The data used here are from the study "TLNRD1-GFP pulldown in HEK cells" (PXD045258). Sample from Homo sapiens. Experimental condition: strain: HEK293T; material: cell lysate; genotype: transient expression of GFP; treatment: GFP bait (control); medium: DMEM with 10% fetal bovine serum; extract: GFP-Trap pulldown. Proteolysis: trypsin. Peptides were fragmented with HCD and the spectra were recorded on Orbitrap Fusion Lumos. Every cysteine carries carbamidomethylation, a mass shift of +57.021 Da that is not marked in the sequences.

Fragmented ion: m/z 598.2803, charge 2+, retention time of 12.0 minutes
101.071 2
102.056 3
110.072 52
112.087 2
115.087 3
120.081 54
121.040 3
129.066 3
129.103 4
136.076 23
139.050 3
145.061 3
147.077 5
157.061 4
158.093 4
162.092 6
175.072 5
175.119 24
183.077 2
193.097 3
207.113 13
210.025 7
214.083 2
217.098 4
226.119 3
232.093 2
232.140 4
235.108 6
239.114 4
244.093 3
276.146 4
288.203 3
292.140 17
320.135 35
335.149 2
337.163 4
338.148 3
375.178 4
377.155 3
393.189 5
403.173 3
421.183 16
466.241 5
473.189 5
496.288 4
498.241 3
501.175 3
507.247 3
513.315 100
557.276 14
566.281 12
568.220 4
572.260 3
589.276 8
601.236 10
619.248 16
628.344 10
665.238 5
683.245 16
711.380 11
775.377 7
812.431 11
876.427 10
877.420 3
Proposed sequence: [-17.0265]-QAHTM[+15.9949]DPQLR (confidence 0.99)
Share of listed intensity explained: 64%
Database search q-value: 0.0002
From protein: Fatty acid synthase (FASN, P49327)
Location: 71-80
Taxon: Homo sapiens
Annotation: 513.315 -> y(4), 110.072 -> H immonium, 320.135 -> b(3), 175.119 -> y(1), 292.140 -> a(3), 421.183 -> b(4), 619.248 -> b(6)-CH4SO, 683.245 -> b(6), 566.281 -> precursor-CH4SO^2, 812.431 -> y(7)-CH4SO, 711.380 -> y(6)-CH4SO, 876.427 -> y(7), 628.344 -> y(5), 589.276 -> precursor-H2O^2, 775.377 -> y(6), 665.238 -> b(6)-H2O, 393.189 -> a(4), 239.114 -> int(HT), 158.093 -> y(1)-NH3, 568.220 -> b(5), 496.288 -> y(4)-NH3, 226.119 -> int(PQ), 288.203 -> y(2), 403.173 -> b(4)-H2O, 501.175 -> int(HTM[+15.9949]D), 507.247 -> y(8)^2, 498.241 -> y(8)-H2O^2, 183.077 -> b(2), 101.071 -> Q immonium, 112.087 -> R-NH3 immonium